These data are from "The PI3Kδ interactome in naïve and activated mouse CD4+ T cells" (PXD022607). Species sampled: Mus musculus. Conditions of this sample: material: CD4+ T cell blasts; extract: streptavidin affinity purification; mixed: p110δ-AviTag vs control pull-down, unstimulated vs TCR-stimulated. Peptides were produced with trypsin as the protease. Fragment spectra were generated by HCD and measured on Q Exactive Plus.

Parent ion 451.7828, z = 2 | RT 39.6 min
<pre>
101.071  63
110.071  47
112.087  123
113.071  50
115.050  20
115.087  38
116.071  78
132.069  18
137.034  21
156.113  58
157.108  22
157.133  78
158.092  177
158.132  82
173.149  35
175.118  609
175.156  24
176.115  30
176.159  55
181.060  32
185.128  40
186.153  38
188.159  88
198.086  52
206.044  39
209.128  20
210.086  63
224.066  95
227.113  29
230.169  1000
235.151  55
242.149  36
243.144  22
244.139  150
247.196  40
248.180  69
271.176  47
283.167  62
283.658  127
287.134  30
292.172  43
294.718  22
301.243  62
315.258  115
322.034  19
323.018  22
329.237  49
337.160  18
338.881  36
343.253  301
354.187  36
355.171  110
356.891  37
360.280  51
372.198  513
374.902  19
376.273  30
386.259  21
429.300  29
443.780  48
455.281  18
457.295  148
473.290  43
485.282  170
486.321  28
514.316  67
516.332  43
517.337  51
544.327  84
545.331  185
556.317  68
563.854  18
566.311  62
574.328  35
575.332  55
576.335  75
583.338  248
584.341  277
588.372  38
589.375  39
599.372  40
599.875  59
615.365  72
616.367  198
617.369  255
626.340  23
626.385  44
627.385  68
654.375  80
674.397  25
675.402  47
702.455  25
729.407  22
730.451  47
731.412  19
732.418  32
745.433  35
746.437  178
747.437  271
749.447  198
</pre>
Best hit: (tmt)-VGSAALR
Confidence in the match: high, 90%
Modifications: a TMT 6/10/11-plex tag on the N-terminus
Formula: C36[13C]4H72N11[15N]O11
Calculated monoisotopic mass: 901.5548 Da
Bond coverage: 6 of 6
Protein: Treacle protein (Tcof1, O08784)
Position in protein: 469-475
Taxon: Mus musculus
Measured neutral mass: 901.551 Da
Assigned peaks: 112.087 [imm R-NH3]; 157.108 [y1-H2O]; 158.092 [y1-NH3]; 175.118 [y1]; 230.169 [whole tag]; 271.176 [y2-NH3]; 301.243 [a1]; 329.237 [b1]; 386.259 [b2]; 455.281 [b3-H2O]; 473.290 [b3]; 516.332 [a4]; 544.327 [b4]; 556.317 [y6-H2O]; 574.328 [y6]; 615.365 [b5]